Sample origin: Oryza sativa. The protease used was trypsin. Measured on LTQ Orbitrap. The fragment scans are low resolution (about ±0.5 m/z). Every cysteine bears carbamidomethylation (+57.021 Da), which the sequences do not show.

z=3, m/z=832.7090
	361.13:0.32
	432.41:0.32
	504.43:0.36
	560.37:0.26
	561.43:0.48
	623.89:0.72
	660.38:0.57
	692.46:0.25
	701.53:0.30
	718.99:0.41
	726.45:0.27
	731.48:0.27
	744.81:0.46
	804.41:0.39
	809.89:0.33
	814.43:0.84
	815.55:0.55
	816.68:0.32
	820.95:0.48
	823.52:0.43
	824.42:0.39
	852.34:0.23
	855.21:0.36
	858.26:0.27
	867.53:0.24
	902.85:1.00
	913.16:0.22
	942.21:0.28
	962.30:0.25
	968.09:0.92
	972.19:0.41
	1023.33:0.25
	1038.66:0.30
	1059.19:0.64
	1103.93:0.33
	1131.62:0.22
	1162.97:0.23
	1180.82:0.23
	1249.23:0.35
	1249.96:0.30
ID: ATDGIVEEATEEELMDAMSLADR
Estimated confidence: 60%
Also possible: none in contention
Annotated peaks:
361.13	y3
561.43	y5
692.46	y6
1162.97	y21++
744.81	b14++
809.89	b15++
867.53	b16++
902.85	b17++
1103.93	b21++